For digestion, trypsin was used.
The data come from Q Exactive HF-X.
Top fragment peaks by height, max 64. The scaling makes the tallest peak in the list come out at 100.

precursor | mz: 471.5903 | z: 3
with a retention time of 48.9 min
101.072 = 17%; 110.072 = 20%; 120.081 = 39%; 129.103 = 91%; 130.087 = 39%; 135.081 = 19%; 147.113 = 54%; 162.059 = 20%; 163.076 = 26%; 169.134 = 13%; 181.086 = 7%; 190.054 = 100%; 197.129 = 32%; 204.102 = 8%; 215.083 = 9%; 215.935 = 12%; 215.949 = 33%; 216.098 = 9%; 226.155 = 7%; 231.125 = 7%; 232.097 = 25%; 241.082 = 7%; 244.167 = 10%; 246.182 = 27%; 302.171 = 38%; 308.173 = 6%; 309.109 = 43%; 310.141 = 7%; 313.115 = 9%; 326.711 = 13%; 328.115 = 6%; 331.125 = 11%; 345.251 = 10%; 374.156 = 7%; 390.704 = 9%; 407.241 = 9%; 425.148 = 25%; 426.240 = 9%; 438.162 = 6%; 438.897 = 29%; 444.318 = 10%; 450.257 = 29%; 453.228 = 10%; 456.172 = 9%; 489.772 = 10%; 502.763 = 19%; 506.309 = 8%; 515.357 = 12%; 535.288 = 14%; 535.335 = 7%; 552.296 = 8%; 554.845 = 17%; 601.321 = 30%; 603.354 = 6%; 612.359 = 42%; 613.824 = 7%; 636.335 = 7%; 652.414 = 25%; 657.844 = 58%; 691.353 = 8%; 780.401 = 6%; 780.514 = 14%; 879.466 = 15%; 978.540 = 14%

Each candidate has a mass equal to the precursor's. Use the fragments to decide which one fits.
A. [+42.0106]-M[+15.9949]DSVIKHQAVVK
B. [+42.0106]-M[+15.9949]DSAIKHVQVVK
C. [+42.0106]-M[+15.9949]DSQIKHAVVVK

Option C.

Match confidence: very strong
Peaks accounted for:
101.072: Q immonium
110.072: H immonium
129.103: y1-H2O
130.087: y1-NH3
147.113: y1
162.059: a1
190.054: b1
241.082: b2-CH4SO
246.182: y2
308.173: internal HAV
313.115: internal DSQ-H2O
326.711: y6^2+
328.115: b3-CH4SO
331.125: internal DSQ
345.251: y3
407.241: internal HAVV
444.318: y4
450.257: prec-CH4SO^3+
456.172: b4-CH4SO
515.357: y5
554.845: y10^2+
603.354: y11-H2O^2+
612.359: y11^2+
652.414: y6
780.514: y7